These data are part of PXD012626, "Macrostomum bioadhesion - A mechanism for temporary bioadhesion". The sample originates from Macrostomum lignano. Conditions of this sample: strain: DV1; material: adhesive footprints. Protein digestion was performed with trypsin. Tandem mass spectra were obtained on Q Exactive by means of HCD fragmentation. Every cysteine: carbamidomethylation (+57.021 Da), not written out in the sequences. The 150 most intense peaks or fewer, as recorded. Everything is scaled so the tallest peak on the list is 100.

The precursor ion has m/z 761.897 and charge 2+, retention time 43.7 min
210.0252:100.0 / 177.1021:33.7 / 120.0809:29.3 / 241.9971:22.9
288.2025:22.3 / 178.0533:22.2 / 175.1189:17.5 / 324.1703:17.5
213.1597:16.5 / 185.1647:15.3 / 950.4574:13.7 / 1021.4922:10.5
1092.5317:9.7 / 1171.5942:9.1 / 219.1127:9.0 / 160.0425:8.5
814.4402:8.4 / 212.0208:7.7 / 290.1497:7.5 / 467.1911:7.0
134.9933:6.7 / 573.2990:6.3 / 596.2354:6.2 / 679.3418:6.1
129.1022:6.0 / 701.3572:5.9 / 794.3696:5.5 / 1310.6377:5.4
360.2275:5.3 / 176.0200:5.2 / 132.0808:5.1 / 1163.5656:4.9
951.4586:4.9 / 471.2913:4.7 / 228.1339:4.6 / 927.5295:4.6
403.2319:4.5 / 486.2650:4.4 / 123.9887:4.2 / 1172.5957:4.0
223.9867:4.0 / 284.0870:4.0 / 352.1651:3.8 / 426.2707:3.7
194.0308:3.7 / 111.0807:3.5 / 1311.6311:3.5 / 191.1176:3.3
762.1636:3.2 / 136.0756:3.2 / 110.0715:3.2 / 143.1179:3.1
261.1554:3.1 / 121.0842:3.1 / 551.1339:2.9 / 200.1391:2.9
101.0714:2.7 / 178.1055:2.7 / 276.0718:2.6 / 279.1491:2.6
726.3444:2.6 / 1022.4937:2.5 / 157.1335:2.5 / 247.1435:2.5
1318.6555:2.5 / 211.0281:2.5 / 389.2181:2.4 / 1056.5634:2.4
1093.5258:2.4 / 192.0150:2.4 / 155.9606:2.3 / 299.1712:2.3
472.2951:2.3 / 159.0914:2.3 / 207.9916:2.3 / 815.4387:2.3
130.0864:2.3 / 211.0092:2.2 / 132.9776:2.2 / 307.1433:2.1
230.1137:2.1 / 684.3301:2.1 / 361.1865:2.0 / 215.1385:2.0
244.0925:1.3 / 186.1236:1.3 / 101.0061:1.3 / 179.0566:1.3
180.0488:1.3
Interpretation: LVFAAAGVDFEDIR
Match confidence: very high, 99%
Mods: none
Chemical formula: C70H107N17O21
Calculated monoisotopic mass: 1521.7827 Da
Matched intensity: 33%
Cleavages seen: 10 of 13
Neutral mass: 1521.779 Da
Matched peaks: 120.0809 [F immonium] | 121.0842 [F immonium M+1] | 175.1189 [y1] | 185.1647 [a2] | 213.1597 [b2] | 228.1339 [int AGV] | 288.2025 [y2] | 290.1497 [int FAA] | 299.1712 [int AAGV] | 360.2275 [b3] | 361.1865 [int FAAA] | 389.2181 [int VFAA] | 403.2319 [y3] | 679.3418 [y5] | 794.3696 [y6] | 950.4574 [y8] | 951.4586 [y8 M+1] | 1021.4922 [y9] | 1022.4937 [y9 M+1] | 1092.5317 [y10] | 1093.5258 [y10 M+1] | 1163.5656 [y11] | 1310.6377 [y12] | 1311.6311 [y12 M+1]